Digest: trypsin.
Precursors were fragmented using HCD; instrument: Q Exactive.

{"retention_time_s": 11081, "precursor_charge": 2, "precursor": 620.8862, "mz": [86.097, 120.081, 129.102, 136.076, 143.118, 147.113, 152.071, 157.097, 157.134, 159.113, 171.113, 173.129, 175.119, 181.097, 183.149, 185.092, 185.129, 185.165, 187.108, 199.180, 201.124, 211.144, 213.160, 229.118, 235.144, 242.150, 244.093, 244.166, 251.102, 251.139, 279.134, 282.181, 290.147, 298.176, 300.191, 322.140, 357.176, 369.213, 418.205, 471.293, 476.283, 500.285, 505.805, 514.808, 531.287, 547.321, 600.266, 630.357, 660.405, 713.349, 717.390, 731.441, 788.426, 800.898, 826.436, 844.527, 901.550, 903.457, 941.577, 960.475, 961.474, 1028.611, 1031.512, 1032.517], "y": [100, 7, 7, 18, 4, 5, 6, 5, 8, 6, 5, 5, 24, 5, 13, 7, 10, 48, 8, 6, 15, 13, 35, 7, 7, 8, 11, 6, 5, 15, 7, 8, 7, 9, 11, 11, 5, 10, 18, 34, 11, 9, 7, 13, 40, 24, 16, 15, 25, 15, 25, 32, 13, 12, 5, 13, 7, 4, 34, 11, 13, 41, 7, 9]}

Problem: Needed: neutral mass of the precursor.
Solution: Evaluating 2 × (m/z − 1.00728) gives 1239.758 Da.

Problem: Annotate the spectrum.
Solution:
175.12,y1 +R
476.28,y4 +TLS
547.32,y5 +A
660.41,y6 +L
731.44,y7 +A
844.53,y8 +L
941.58,y9 +P
471.29,y9^2
1028.61,y10 +S
514.81,y10^2
213.16,b2 +LV
300.19,b3 +S
505.81,y10-18^2
282.18,b3-18
185.17,a2
157.10,int(SP-28)
157.13,int(LA-28)
159.11,int(VS-28)
173.13,int(LS-28)
183.15,int(PL-28)
185.09,int(SP)
185.13,int(LA)
187.11,int(VS)
201.12,int(LS)
211.14,int(PL)
298.18,int(SPL)
369.21,int(SPLA)
86.10,imm. L/I

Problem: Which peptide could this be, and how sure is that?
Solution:
#1 LVSPLALATLSR (prob. 99%)